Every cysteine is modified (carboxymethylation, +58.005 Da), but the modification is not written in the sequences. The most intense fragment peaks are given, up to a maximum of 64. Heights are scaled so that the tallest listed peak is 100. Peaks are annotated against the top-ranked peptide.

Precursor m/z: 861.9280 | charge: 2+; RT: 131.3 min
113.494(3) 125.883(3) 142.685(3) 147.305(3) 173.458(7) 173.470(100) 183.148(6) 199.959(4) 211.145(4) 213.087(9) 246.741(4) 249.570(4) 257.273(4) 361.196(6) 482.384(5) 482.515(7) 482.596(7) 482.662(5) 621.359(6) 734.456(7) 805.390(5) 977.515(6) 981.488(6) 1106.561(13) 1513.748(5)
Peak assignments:
y2+ 361.196
y4+ 621.359
y7+ 977.515
y8+ 1106.561
y12++ 805.390
b2+ 211.145
a2+ 183.148
Candidates, best first:
#1 LPDYQEQDIFLWR (prob. 50%)
#2 IPDYQEQDIFLWR (prob. 50%)
Precursor neutral mass: 1721.841 Da

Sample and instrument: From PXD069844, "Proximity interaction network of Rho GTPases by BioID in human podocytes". The sample comes from Homo sapiens. Sample details: material: immortalized podocytes, streptavidin pulldown; treatment: BioID bait Rac1; genotype: nucleotide-free mutant. Enzyme used for proteolysis: trypsin. Spectrometer: Orbitrap Fusion.